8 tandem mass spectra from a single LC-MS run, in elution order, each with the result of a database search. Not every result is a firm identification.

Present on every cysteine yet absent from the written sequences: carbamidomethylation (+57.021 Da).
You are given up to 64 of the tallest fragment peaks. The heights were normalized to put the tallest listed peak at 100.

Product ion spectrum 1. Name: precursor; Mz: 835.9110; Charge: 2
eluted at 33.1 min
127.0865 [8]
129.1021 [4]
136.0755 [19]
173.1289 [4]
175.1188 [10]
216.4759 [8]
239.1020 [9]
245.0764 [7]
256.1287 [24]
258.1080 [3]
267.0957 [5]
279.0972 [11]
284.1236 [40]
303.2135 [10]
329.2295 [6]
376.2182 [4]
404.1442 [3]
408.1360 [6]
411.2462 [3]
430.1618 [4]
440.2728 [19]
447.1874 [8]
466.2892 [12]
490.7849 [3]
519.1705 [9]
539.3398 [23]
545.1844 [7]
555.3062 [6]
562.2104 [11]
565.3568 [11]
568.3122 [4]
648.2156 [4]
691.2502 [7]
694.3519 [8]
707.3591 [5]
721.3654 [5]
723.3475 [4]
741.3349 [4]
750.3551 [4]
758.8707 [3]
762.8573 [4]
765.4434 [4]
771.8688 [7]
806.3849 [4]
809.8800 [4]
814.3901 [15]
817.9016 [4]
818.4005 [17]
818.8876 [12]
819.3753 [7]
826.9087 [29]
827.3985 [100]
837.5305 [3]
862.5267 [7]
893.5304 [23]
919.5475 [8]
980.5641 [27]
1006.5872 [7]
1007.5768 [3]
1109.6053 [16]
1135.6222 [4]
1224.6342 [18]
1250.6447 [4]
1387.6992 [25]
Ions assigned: [(303.2135, "y2 +RK"), (440.2728, "y3 +H"), (539.3398, "y4 +V"), (893.5304, "y8"), (980.5641, "y9 +S"), (490.7849, "y9(2+)"), (1109.6053, "y10 +E"), (555.3062, "y10(2+)"), (1224.6342, "y11 +D"), (1387.6992, "y12 +Y"), (694.3519, "y12(2+)"), (758.8707, "y13(2+) +E"), (284.1236, "b2 +(+26)-QE"), (447.1874, "b3 +Y"), (562.2104, "b4 +D"), (691.2502, "b5 +E"), (762.8573, "b13(2+)"), (129.1021, "y1-18"), (750.3551, "y13-17(2+)"), (267.0957, "b2-17"), (430.1618, "b3-17"), (545.1844, "b4-17"), (127.0865, "a1"), (256.1287, "a2"), (826.9087, "p-18(2+)"), (827.3985, "p-17(2+)"), (245.0764, "DE internal"), (279.0972, "YD internal"), (136.0755, "Imm-Y")]
Proposed sequence: (+26)-QEYDESGPSIVHRK (probable)
PTMs: an acetaldehyde adduct on the N-terminus; Theoretical neutral mass: 1669.8060 Da; Cleavages seen: 10 of 13

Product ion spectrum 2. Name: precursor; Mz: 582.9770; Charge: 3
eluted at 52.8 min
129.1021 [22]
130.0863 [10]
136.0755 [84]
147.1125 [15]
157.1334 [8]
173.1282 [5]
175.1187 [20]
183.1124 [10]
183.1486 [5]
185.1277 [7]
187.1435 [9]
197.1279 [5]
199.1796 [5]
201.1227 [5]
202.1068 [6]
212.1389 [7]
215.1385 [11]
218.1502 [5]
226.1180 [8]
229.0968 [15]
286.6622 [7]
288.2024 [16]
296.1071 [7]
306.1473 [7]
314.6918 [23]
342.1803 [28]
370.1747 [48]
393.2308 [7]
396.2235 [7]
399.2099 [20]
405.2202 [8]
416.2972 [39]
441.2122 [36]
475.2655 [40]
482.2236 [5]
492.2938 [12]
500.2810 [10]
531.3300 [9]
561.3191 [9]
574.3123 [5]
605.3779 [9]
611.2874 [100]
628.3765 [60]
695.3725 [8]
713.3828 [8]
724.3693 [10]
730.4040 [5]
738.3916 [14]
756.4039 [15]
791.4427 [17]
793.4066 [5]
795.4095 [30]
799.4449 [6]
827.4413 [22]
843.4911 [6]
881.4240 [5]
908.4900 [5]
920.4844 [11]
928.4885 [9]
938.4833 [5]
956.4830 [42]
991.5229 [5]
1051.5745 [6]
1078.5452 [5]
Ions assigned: [(147.1125, "y1 +K"), (416.2972, "y3 +LR"), (531.3300, "y4 +D"), (628.3765, "y5 +P"), (314.6918, "y5(2+)"), (791.4427, "y6 +Y"), (396.2235, "y6(2+)"), (920.4844, "y7 +E"), (991.5229, "y8 +A"), (1078.5452, "y9 +S"), (475.2655, "b3 +(ac)-RLY"), (286.6622, "b4(2+) +P"), (756.4039, "b6 +PS"), (827.4413, "b7 +A"), (956.4830, "b8 +E"), (129.1021, "y1-18"), (130.0863, "y1-17"), (738.3916, "b6-18"), (405.2202, "b7-18(2+)"), (799.4449, "a7"), (928.4885, "a8"), (482.2236, "PPSAE internal"), (136.0755, "Imm-Y")]
Proposed sequence: (ac)-RLYPPSAEYPDLRK (favoured)

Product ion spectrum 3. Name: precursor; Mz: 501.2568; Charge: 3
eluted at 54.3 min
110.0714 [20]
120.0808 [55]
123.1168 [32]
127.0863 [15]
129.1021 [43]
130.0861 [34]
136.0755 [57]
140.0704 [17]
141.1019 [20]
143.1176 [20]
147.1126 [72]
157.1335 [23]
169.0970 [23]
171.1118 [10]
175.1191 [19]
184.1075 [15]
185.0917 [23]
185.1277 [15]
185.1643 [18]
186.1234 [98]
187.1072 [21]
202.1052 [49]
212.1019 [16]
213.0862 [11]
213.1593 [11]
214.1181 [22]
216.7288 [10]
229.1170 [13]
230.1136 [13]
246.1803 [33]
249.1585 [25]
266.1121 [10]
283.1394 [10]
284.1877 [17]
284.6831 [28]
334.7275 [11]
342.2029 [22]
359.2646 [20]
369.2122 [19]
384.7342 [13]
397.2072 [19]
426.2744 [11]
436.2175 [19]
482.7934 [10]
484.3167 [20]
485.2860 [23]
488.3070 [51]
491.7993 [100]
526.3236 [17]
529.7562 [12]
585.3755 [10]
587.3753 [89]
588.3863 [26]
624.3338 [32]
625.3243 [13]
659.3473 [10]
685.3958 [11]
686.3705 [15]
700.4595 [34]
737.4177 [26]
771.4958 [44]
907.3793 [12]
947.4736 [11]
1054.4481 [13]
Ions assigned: [(147.1126, "y1 +K"), (436.2175, "y3 +SW(ox)"), (947.4736, "y7"), (214.1181, "b2 +NV"), (129.1021, "y1-18"), (130.0861, "y1-17"), (529.7562, "y8-17(2+)"), (186.1234, "a2"), (110.0714, "Imm-H"), (120.0808, "Imm-F")]
Proposed sequence: NVNVQNFHISW(ox)K (uncertain)

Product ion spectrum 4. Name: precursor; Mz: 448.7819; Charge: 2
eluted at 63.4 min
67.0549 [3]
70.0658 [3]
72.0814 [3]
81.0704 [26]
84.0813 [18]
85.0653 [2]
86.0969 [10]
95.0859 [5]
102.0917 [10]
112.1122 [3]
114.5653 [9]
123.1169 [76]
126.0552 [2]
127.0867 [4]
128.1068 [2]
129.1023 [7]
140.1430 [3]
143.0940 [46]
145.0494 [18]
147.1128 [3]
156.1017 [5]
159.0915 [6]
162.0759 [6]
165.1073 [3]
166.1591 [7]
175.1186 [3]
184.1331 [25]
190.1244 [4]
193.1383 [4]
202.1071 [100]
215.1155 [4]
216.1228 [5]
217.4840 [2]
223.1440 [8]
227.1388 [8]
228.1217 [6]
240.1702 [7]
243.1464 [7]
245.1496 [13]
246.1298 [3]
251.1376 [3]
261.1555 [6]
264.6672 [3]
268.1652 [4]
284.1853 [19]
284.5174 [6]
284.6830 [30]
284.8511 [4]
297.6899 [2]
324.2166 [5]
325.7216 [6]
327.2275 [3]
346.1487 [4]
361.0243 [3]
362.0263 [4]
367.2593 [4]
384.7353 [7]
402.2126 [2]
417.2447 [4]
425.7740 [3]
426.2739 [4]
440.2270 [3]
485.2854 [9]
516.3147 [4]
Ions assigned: [(147.1128, "y1 +K"), (261.1555, "y2 +N"), (417.2447, "y4 +GV"), (516.3147, "y5 +V"), (268.1652, "b2 +(+26)-QL"), (129.1023, "y1-18"), (243.1464, "y2-18"), (251.1376, "b2-17"), (127.0867, "a1"), (240.1702, "a2"), (72.0814, "Imm-V"), (84.0813, "Imm-K-17"), (86.0969, "Imm-L/I")]
Proposed sequence: (+26)-QLIVGVNK (uncertain)

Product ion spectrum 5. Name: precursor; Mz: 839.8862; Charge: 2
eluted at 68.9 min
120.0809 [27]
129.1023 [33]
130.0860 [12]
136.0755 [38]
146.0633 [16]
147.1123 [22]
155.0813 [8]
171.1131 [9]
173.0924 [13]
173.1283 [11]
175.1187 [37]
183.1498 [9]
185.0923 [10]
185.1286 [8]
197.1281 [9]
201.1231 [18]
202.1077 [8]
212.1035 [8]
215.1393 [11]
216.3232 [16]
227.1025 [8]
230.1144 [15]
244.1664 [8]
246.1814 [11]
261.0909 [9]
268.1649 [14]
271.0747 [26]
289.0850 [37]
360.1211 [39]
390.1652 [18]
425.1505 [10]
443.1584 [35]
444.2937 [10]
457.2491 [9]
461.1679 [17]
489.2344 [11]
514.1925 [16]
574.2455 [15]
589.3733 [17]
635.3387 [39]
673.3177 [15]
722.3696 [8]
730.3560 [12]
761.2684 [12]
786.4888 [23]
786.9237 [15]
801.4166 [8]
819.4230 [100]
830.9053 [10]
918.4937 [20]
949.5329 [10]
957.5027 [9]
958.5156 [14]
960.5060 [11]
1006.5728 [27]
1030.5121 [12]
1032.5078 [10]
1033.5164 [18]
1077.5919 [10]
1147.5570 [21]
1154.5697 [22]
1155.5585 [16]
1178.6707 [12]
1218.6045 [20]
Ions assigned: [(147.1123, "y1 +K"), (246.1814, "y2 +V"), (635.3387, "y5 +PYE"), (722.3696, "y6 +S"), (819.4230, "y7 +P"), (918.4937, "y8 +V"), (1033.5164, "y9 +D"), (1147.5570, "y10 +N"), (1218.6045, "y11 +A"), (289.0850, "b2 +(+26)-M(ox)D"), (360.1211, "b3 +A"), (461.1679, "b4 +T"), (761.2684, "b7 +AND"), (129.1023, "y1-18"), (130.0860, "y1-17"), (801.4166, "y7-18"), (271.0747, "b2-18"), (443.1584, "b4-18"), (514.1925, "b5-18"), (146.0633, "a1"), (261.0909, "a2"), (155.0813, "AT-18 internal"), (173.0924, "AT internal"), (185.0923, "PS internal"), (197.1281, "VP internal"), (390.1652, "PYE internal"), (489.2344, "PYEV internal"), (574.2455, "PSPYE internal"), (673.3177, "PSPYEV internal"), (136.0755, "Imm-Y")]
Proposed sequence: (+26)-M(ox)DATANDVPSPYEVK (probable)
PTMs: an acetaldehyde adduct on the N-terminus and oxidation on M1; Theoretical neutral mass: 1677.7556 Da; Cleavages seen: 11 of 14

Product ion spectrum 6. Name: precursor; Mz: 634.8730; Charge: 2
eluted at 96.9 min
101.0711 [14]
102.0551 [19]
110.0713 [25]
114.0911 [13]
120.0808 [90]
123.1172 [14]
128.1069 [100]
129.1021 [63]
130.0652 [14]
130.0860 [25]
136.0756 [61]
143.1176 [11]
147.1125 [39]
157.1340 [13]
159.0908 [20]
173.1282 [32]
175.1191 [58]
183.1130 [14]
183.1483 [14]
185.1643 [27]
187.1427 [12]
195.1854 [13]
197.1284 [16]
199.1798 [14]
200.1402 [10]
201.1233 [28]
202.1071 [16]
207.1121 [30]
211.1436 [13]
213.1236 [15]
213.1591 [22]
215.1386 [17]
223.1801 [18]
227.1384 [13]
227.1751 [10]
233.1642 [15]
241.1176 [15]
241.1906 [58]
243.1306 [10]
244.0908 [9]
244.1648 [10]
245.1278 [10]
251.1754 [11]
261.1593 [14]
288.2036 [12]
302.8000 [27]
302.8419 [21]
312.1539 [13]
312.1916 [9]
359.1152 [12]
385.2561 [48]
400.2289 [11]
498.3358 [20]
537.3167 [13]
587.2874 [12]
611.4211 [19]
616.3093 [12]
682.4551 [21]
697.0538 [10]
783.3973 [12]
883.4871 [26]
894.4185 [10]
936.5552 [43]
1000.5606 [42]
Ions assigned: [(175.1191, "y1 +R"), (288.2036, "y2 +L"), (385.2561, "y3 +P"), (498.3358, "y4 +L"), (611.4211, "y5 +L"), (682.4551, "y6 +A"), (1000.5606, "y9 +GNM(ox)"), (587.2874, "b5"), (251.1754, "b2-18"), (128.1069, "a1"), (241.1906, "a2")]
Proposed sequence: (ac)-LIGNM(ox)ALLPLR (probable)
PTMs: acetylation on the N-terminus and oxidation on M5; Theoretical neutral mass: 1267.7322 Da; Cleavages seen: 7 of 10

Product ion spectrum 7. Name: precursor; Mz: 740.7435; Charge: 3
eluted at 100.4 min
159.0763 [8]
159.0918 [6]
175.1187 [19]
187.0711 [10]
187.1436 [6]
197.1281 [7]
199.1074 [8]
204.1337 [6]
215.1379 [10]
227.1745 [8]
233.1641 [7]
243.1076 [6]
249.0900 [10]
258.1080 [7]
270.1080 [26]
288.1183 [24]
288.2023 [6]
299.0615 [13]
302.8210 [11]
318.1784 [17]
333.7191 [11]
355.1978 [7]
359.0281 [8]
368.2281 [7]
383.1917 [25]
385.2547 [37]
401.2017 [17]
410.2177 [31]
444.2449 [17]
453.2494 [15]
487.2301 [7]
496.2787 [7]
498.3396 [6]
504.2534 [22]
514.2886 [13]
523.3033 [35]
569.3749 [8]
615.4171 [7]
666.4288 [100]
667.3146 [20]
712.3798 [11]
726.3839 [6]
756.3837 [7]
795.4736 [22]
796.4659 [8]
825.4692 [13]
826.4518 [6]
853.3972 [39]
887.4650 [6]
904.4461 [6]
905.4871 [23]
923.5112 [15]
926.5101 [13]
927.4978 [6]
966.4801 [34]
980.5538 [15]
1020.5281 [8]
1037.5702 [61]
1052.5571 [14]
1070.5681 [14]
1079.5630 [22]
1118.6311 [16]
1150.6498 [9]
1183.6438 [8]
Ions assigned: [(175.1187, "y1 +R"), (288.2023, "y2 +L"), (385.2547, "y3 +P"), (498.3396, "y4 +L"), (569.3749, "y5 +A"), (666.4288, "y6 +P"), (333.7191, "y6(2+)"), (795.4736, "y7 +E"), (980.5538, "y9 +GQ"), (1037.5702, "y10 +G"), (1150.6498, "y11 +I"), (410.2177, "b3 +(+26)-VFH"), (523.3033, "b4 +L"), (923.5112, "b8"), (1070.5681, "b9 +F"), (1183.6438, "b10 +I"), (368.2281, "y3-17"), (905.4871, "b8-18"), (453.2494, "b8-18(2+)"), (1052.5571, "b9-18"), (199.1074, "PT internal"), (243.1076, "GGQ internal"), (258.1080, "QE internal"), (318.1784, "FIG internal"), (401.2017, "PTTT internal")]
Proposed sequence: (+26)-VFHLPTTTFIGGQEPALPLR (favoured)

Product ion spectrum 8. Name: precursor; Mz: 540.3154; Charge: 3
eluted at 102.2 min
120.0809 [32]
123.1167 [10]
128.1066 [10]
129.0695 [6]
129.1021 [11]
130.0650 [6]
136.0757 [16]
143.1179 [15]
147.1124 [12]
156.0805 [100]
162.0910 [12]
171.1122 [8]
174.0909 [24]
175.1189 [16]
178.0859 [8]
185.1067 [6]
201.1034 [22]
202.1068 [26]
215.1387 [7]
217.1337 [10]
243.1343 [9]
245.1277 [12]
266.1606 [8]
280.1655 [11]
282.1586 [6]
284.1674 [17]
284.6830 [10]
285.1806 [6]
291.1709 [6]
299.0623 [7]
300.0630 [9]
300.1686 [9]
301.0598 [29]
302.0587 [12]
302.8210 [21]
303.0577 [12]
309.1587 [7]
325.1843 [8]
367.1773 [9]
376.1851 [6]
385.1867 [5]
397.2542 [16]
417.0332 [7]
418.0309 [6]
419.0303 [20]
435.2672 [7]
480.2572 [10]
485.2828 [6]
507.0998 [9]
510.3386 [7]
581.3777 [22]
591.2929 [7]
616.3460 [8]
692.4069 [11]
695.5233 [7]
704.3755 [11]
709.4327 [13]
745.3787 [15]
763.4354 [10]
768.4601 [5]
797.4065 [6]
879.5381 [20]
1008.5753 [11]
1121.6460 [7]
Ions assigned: [(147.1124, "y1 +K"), (284.1674, "y2 +H"), (397.2542, "y3 +L"), (510.3386, "y4 +I"), (581.3777, "y5 +A"), (709.4327, "y6 +Q"), (879.5381, "y8 +GL"), (1008.5753, "y9 +E"), (1121.6460, "y10 +L"), (385.1867, "b3 +(ac)-WVG"), (797.4065, "b7"), (129.1021, "y1-18"), (266.1606, "y2-18"), (692.4069, "y6-17"), (367.1773, "b3-18"), (480.2572, "b4-18"), (201.1034, "a1"), (300.1686, "a2"), (435.2672, "AILH internal")]
Proposed sequence: (ac)-WVGILEGLQAILHK (probable)
PTMs: acetylation on the N-terminus; Theoretical neutral mass: 1617.9243 Da; Cleavages seen: 11 of 13

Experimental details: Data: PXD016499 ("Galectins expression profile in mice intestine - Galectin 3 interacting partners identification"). This one is from Mus musculus. Recorded for this sample: strain: C57BL/6; material: jejunum enterocytes. Digested with trypsin. Ion dissociation was performed by HCD.